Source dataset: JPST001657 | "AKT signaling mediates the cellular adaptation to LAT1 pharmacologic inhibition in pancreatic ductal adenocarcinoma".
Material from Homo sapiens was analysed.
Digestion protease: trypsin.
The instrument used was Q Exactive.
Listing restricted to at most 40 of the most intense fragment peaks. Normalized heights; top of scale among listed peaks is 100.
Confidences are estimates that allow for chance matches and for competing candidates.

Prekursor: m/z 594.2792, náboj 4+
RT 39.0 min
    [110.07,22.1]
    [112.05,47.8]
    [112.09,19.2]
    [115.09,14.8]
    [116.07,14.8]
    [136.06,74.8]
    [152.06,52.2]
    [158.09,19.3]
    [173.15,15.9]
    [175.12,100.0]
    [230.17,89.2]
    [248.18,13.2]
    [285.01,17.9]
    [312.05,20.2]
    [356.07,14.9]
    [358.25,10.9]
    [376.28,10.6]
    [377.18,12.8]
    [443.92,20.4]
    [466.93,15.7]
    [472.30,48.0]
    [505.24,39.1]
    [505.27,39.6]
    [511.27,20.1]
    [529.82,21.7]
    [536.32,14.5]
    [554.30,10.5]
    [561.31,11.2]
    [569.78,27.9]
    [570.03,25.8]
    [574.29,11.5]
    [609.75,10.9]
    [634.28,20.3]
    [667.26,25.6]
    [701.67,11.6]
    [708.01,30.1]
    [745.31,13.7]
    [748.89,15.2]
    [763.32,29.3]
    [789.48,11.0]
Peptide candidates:
  [TMT6plex]-QK[TMT6plex]IDDRDS[Phospho]DEEGASDR - 0.99
Backbone bonds with an ion: 9 of 15
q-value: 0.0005
Species: Homo sapiens
Precursor neutral mass: 2373.088 Da
Explained peaks:
112.09  R-NH3 immonium
158.09  y1-NH3
175.12  y1
230.17  tag ion
358.25  b2^2
377.18  y3
443.92  b7^3
472.30  b4^2
505.24  y5
529.82  b5^2
569.78  prec-H3PO4^4
570.03  prec-H3PO4^4 iso1
609.75  y11-H3PO4^2
634.28  y6
667.26  y12-H3PO4^2
745.31  y7-H2O
763.32  y7